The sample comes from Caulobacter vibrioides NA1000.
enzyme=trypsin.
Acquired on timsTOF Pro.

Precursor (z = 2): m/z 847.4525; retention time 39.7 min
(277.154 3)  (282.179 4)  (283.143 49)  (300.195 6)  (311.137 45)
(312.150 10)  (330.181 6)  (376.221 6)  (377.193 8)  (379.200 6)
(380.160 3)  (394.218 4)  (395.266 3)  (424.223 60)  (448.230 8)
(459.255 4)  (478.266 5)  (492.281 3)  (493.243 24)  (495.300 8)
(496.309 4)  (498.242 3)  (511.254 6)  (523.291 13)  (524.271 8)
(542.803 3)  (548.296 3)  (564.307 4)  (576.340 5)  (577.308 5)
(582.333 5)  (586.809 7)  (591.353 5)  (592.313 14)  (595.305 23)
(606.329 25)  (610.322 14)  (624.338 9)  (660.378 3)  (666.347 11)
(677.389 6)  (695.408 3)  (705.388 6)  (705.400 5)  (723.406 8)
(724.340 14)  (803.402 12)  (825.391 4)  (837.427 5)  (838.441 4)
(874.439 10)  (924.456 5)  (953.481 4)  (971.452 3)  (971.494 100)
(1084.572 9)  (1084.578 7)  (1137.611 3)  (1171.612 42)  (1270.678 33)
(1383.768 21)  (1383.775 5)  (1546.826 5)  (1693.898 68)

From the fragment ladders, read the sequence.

The 2+ precursor at m/z 847.4525 corresponds to a neutral mass of 1692.890 Da.

The y-ion series, read from the C-terminus, with a start of 19.018 (water plus a proton):
y? 524.271: +505.253 = residues not identified by this step
y? 595.305: +71.034 = A
y? 666.347: +71.042 = A
y? 803.402: +137.055 = H
y? 874.439: +71.037 = A
y? 971.494: +97.055 = P
y? 1084.578: +113.084 = L/I
y? 1171.612: +87.034 = S
y? 1270.678: +99.066 = V
y? 1383.768: +113.090 = L/I
y? 1546.826: +163.058 = Y
Subtracting the last y ion from MH+: 147.07 = F

b series, read from the N-terminus, beginning at a proton (1.007):
b2 311.137: +310.130 = a mass that would fit F + Y
b3 424.223: +113.086 = L/I
b4 523.291: +99.068 = V
b5 610.322: +87.031 = S
b6 723.406: +113.084 = L/I

That gives FYLVSLPAHAA(505.253 Da); these steps do not settle the rest. Each L may be isoleucine.

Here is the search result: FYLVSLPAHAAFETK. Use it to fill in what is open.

505.253: FETK, 505.254 by calculation
Peptide mass: 1692.888 Da (calculated).

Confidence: 99%
Fragment assignments: 277.154 is internal YL; 282.179 is internal LPA; 283.143 is a2+; 311.137 is b2+; 376.221 is internal YLV; 377.193 is internal PAHA; 424.223 is b3+; 448.230 is internal PAHAA; 495.300 is a4+; 523.291 is b4+; 524.271 is y4+; 592.313 is b5-H2O+; 595.305 is y5+; 610.322 is b5+; 666.347 is y6+; 695.408 is a6+; 705.400 is b6-H2O+; 723.406 is b6+; 803.402 is y7+; 838.441 is parent-H2O++; 874.439 is y8+; 953.481 is y9-H2O+; 971.494 is y9+; 1084.578 is y10+; 1171.612 is y11+; 1270.678 is y12+; 1383.768 is y13+; 1546.826 is y14+; 1693.898 is parent+